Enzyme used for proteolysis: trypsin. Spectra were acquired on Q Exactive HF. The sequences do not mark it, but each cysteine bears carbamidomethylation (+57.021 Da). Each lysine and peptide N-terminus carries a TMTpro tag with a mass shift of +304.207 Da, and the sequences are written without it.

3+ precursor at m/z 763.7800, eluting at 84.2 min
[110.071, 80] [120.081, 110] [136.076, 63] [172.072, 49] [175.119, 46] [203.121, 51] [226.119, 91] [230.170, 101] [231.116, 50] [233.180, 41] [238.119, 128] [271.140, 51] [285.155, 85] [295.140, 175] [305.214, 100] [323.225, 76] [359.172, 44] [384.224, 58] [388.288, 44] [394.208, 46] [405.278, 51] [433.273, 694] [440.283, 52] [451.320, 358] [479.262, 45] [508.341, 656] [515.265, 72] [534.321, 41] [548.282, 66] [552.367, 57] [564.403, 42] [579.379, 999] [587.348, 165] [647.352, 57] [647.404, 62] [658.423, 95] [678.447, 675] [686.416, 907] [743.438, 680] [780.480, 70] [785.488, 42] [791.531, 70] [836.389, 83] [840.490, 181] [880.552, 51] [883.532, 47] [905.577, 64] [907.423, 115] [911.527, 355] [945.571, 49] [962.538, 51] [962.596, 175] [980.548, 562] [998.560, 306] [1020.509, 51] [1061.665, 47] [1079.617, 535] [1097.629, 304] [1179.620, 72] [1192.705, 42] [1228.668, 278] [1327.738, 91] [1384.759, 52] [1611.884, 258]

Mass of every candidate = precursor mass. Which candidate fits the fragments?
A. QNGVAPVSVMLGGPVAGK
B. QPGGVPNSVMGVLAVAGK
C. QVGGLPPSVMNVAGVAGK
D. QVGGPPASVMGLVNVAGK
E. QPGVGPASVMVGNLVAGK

Choice E, QPGVGPASVMVGNLVAGK.

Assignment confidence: 0.99
Fragment ions: y3 at 579.379 | b4 at 686.416 | b1 at 433.273 | b5 at 743.438 | y4 at 678.447 | y2 at 508.341 | b8-H2O at 980.548 | b9-H2O at 1079.617 | y1 at 451.320 | b7 at 911.527 | b8 at 998.560 | b9 at 1097.629 | b10 at 1228.668 | b14 at 1611.884 | b6 at 840.490 | y7 at 962.596 | b3 at 587.348 | whole tag at 305.214 | a4 at 658.423 | GPA internal at 226.119 | b11 at 1327.738 | GNL internal at 285.155 | y5 at 791.531 | y6 at 905.577 | VGNL internal at 384.224 | b12 at 1384.759 | a1 at 405.278 | VM-CO internal at 203.121 | VGN internal at 271.140 | VM internal at 231.116 | y7-NH3 at 945.571 | GN internal at 172.072 | y8 at 1061.665 | a7 at 883.532 | PGVGPA internal at 479.262 | y9 at 1192.705